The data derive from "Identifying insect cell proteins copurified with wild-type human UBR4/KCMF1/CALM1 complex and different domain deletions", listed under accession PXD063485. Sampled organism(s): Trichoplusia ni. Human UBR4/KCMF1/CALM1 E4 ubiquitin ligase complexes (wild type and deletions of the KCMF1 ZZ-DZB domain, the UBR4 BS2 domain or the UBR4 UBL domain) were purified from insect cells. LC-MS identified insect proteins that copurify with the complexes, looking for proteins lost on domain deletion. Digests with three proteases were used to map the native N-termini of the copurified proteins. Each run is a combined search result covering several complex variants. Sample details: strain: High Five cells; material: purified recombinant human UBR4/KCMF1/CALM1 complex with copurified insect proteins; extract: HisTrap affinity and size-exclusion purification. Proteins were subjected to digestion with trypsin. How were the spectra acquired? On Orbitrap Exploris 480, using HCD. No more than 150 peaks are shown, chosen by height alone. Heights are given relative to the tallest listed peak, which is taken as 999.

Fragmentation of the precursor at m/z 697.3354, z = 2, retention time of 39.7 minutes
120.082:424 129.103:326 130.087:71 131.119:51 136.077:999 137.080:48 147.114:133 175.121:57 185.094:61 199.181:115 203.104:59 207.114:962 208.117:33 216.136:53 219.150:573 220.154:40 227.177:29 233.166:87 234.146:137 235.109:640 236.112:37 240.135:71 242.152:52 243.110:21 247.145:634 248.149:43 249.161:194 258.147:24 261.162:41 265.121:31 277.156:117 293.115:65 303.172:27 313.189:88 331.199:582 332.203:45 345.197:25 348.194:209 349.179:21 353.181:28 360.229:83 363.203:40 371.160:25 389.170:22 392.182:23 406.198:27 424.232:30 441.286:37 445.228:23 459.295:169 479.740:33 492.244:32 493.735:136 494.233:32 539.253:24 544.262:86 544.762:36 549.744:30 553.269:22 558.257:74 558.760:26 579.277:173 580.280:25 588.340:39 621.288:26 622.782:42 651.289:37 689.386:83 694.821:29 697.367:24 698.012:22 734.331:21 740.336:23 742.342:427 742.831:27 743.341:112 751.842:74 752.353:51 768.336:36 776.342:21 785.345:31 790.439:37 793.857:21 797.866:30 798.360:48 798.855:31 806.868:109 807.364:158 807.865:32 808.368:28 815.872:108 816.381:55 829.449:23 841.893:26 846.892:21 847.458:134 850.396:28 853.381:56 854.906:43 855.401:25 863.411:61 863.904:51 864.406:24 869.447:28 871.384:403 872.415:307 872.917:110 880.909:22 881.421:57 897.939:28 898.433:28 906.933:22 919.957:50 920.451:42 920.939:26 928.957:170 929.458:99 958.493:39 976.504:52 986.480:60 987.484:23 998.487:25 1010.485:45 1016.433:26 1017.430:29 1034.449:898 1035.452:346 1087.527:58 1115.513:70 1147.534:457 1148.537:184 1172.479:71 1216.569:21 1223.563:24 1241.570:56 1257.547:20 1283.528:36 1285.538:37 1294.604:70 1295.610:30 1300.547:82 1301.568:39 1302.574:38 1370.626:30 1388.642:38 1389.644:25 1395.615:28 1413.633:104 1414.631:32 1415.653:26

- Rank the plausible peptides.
  VFIYEYSETSR, 99%

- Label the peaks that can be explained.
  175.12 -> y1, 363.20 -> y3, 492.24 -> y4, 579.28 -> y5, 742.34 -> y6, 871.38 -> y7, 1034.45 -> y8, 1147.53 -> y9, 1294.60 -> y10, 247.15 -> b2, 360.23 -> b3, 853.38 -> y7-H2O, 1016.43 -> y8-H2O, 1017.43 -> y8-NH3, 219.15 -> a2, 233.17 -> int. FI-CO, 249.16 -> int. IY-CO, 261.16 -> int. FI, 265.12 -> int. YE-CO, 277.16 -> int. IY, 293.12 -> int. YE, 406.20 -> int. IYE, 553.27 -> int. FIYE, 120.08 -> F immonium, 136.08 -> Y immonium, 137.08 -> Y immonium isotope, 220.15 -> a2 isotope, 248.15 -> b2 isotope, 580.28 -> y5 isotope, 743.34 -> y6 isotope, 1035.45 -> y8 isotope, 1148.54 -> y9 isotope, 1295.61 -> y10 isotope